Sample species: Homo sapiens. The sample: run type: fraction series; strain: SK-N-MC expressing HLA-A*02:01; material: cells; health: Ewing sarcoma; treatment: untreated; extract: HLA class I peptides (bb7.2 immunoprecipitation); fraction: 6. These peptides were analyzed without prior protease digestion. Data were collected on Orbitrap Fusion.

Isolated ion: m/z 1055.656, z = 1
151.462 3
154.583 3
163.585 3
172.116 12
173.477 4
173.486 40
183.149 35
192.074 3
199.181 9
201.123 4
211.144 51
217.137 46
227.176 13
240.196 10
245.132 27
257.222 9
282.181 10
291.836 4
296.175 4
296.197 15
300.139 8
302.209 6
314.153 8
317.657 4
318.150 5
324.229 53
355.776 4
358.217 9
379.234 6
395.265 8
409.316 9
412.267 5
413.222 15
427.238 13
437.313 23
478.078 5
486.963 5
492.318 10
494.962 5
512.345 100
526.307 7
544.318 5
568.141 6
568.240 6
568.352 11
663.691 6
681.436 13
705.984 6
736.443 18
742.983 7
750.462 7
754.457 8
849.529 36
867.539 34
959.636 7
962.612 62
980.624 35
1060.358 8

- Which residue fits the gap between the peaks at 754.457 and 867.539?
  The spacing of 113.082 matches leucine or isoleucine (L/I), whose residue mass is 113.084.

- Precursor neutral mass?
  1054.649 Da, found by subtracting 1.00728 from the m/z and multiplying the difference by 1.

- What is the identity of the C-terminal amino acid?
  G, glycine.

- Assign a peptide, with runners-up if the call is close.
  MLLSVPLLLG (confidence 0.99)

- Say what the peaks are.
  183.149 → int(PL-28)
199.181 → int(LL-28)
201.123 → int(LS)
211.144 → int(PL)
217.137 → a2
227.176 → int(LL)
245.132 → b2
302.209 → y3
324.229 → int(PLL)
358.217 → b3
437.313 → int(PLLL)
512.345 → y5
526.307 → b5-18
544.318 → b5
736.443 → b7-18
754.457 → b7
849.529 → b8-18
867.539 → b8
962.612 → b9-18
980.624 → b9